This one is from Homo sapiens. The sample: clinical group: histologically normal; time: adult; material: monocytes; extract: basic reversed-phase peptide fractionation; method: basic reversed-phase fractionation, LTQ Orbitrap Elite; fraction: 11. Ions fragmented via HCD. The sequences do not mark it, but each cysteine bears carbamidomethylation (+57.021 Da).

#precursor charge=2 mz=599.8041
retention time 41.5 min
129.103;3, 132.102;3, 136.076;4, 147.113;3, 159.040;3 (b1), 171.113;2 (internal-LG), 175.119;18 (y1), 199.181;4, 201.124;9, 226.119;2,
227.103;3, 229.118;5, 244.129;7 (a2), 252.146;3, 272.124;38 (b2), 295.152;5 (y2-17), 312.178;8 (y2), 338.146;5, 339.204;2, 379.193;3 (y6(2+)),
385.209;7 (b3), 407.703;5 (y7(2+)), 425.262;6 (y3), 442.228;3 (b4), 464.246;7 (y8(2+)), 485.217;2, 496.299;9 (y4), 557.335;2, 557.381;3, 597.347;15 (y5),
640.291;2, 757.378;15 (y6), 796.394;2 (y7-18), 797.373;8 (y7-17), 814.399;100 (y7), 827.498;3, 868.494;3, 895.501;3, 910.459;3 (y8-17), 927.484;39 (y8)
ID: (+43.01)-DILGCTALHR
Conf.: 99%
Cleavages seen: 9 of 9
Measured neutral mass: 1197.594 Da